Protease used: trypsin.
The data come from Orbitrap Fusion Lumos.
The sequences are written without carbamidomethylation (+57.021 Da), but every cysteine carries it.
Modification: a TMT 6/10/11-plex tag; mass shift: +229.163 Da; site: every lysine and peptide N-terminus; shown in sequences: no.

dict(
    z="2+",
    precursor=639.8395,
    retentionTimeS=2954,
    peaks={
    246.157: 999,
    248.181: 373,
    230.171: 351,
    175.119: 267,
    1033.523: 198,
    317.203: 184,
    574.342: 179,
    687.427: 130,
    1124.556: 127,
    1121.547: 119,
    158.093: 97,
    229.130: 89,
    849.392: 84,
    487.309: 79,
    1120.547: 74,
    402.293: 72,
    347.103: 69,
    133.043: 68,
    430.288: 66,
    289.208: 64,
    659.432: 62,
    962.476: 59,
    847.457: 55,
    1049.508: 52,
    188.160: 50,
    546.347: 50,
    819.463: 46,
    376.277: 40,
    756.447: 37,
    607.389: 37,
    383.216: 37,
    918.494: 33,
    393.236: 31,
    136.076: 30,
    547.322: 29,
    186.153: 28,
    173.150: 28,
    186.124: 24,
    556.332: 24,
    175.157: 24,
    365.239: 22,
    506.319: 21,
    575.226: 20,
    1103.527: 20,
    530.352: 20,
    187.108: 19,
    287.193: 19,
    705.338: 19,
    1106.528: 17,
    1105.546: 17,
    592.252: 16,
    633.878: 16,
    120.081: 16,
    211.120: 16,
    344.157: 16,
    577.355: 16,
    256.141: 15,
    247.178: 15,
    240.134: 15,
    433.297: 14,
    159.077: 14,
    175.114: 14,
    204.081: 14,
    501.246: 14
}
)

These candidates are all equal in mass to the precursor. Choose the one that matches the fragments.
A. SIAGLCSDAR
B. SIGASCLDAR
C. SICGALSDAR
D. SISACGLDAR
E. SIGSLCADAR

(E)

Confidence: secure
Matched peaks: 133.043 imm C(cam), 158.093 y1-NH3, 175.119 y1, 229.130 y2-NH3, 230.171 cleaved tag, 246.157 y2, 289.208 a1, 317.203 b1, 344.157 y3-NH3, 347.103 int CAD, 402.293 a2, 430.288 b2, 487.309 b3, 546.347 a4, 556.332 b4-H2O, 574.342 b4, 575.226 y5-NH3, 592.252 y5, 659.432 a5, 687.427 b5, 705.338 y6, 819.463 a6, 847.457 b6, 849.392 y8, 918.494 b7, 962.476 y9, 1033.523 b8